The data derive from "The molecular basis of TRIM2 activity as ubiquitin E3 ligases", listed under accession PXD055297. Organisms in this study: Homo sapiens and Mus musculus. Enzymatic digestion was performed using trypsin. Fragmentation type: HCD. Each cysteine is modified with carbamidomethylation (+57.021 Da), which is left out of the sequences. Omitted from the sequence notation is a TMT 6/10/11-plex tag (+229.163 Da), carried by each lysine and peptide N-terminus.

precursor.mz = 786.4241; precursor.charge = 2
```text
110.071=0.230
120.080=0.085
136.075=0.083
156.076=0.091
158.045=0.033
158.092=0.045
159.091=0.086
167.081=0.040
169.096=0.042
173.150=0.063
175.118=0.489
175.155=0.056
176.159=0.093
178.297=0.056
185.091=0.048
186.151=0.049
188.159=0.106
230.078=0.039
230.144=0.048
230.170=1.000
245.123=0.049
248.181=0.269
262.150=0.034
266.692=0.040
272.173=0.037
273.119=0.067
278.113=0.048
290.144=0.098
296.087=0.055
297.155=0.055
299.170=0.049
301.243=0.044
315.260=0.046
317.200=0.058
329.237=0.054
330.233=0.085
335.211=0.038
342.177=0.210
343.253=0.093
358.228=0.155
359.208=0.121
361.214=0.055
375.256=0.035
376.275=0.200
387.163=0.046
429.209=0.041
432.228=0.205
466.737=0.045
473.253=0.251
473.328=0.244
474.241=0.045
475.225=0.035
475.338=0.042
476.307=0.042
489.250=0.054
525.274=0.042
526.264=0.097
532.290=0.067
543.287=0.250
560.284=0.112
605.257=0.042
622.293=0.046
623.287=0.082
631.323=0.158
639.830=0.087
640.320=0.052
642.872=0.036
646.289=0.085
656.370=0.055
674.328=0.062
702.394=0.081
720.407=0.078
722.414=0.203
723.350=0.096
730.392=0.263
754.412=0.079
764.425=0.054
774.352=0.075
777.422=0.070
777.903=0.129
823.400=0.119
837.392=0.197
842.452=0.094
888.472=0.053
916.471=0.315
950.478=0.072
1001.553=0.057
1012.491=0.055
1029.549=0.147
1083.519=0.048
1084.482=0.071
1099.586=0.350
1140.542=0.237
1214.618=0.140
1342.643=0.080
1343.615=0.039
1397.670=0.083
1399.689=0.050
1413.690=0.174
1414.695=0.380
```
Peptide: QDGTVWIPSPSR
How sure: very strong
Molecular formula: C67[13C]4H111N18[15N]O21; Error: +1.9 ppm; Explained intensity: 43%; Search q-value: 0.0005; Protein: Pleckstrin homology domain-containing family A member 6 (Plekha6, Q7TQG1); Protein positions: 418-429; Taxon: Mus musculus
Peak annotations: intact tag at 230.170; y1 at 175.118; y10 at 1099.586; b6 at 916.471; b5 at 730.392; b2 at 473.253; y5 at 543.287; y3-NH3 at 342.177; b4 at 631.323; b1 at 358.228; b7 at 1029.549; y11 at 1214.618; precursor-NH3^2 at 777.903; y5-NH3 at 526.264; y7 at 842.452; imm. W at 159.091; a1 at 330.233; a5 at 702.394; precursor-H2O^2 at 777.422; a7 at 1001.553; y6 at 656.370; a6 at 888.472; y2-NH3 at 245.123; y1-NH3 at 158.092; y5-H2O at 525.274; y4-NH3 at 429.209; y2 at 262.150